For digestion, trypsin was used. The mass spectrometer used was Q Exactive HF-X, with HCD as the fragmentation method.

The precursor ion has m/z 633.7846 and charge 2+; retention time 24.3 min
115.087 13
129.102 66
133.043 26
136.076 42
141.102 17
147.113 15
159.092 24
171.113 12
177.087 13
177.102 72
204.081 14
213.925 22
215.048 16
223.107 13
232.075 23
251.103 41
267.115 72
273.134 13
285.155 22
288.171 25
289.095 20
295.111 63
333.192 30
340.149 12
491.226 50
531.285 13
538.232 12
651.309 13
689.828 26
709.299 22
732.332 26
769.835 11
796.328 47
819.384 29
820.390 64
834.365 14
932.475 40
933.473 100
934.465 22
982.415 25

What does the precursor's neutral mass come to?
Evaluating 2 × (m/z − 1.00728) gives 1265.555 Da.

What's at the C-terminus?
K (lysine).

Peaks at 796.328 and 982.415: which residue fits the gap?
The residue matching the gap of 186.087 is tryptophan (W), residue mass 186.079.

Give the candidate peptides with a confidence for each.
{"LGNWSAM[+15.9949]PSC[+57.0215]K": "99%"}

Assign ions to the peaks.
y1-H2O (129.102) | Imm-C(cam) (133.043) | y1 (147.113) | Imm-W (159.092) | b2 (171.113) | b3 (285.155) | y4 (491.226) | y6 (709.299) | y7-CH4SO (732.332) | y7 (796.328) | y8 (982.415)